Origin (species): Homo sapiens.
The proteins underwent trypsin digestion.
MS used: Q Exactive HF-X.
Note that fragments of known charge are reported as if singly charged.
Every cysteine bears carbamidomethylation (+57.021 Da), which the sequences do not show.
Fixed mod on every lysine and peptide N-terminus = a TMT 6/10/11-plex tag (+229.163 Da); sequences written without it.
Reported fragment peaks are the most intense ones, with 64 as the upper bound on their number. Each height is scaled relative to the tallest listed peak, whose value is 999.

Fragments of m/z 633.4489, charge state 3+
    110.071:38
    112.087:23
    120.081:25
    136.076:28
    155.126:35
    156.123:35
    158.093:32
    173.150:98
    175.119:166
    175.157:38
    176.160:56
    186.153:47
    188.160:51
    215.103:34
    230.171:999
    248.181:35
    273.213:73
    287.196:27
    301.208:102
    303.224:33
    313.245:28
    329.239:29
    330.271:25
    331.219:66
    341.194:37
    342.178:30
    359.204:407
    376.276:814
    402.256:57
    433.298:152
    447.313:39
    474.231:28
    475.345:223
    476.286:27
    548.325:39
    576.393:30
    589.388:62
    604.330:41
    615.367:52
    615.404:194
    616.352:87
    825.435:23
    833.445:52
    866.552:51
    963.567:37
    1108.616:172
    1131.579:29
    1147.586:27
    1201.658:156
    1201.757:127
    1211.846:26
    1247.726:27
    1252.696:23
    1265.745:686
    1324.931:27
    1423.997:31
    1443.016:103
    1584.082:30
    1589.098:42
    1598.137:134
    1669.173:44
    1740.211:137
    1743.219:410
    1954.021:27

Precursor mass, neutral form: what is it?
1897.325 Da, found by subtracting 1.00728 from the m/z and multiplying the difference by 3.

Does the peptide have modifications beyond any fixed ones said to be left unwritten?
No, nothing to report.

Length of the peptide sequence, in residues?
Residue count: 9.

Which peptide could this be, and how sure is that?
APVKKLVVK
Chance of being right: 0.99
Other candidates: none close

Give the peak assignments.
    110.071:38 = ?
    112.087:23 = ?
    120.081:25 = ?
    136.076:28 = ?
    155.126:35 = ?
    156.123:35 = ?
    158.093:32 = ?
    173.150:98 = ?
    175.119:166 = ?
    175.157:38 = ?
    176.160:56 = ?
    186.153:47 = ?
    188.160:51 = ?
    215.103:34 = ?
    230.171:999 = cleaved tag
    248.181:35 = ?
    273.213:73 = a1
    287.196:27 = ?
    301.208:102 = b1
    303.224:33 = ?
    313.245:28 = ?
    329.239:29 = ?
    330.271:25 = ?
    331.219:66 = ?
    341.194:37 = ?
    342.178:30 = ?
    359.204:407 = ?
    376.276:814 = y1
    402.256:57 = ?
    433.298:152 = ?
    447.313:39 = ?
    474.231:28 = ?
    475.345:223 = y2
    476.286:27 = ?
    548.325:39 = ?
    576.393:30 = ?
    589.388:62 = ?
    604.330:41 = ?
    615.367:52 = ?
    615.404:194 = ?
    616.352:87 = ?
    825.435:23 = ?
    833.445:52 = ?
    866.552:51 = ?
    963.567:37 = ?
    1108.616:172 = ?
    1131.579:29 = ?
    1147.586:27 = ?
    1201.658:156 = ?
    1201.757:127 = ?
    1211.846:26 = b5
    1247.726:27 = ?
    1252.696:23 = ?
    1265.745:686 = ?
    1324.931:27 = b6
    1423.997:31 = b7
    1443.016:103 = ?
    1584.082:30 = ?
    1589.098:42 = ?
    1598.137:134 = y8
    1669.173:44 = ?
    1740.211:137 = ?
    1743.219:410 = ?
    1954.021:27 = ?

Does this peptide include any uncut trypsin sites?
2 in total, after K4 and K5.

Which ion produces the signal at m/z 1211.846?
Assignment for m/z 1211.846: b5, i.e. the first 5 residues (APVKK), charge 1+.

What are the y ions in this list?
y1, y2 and y8.

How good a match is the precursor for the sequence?
Calculated m/z 633.4494 implies an error of -0.8 ppm.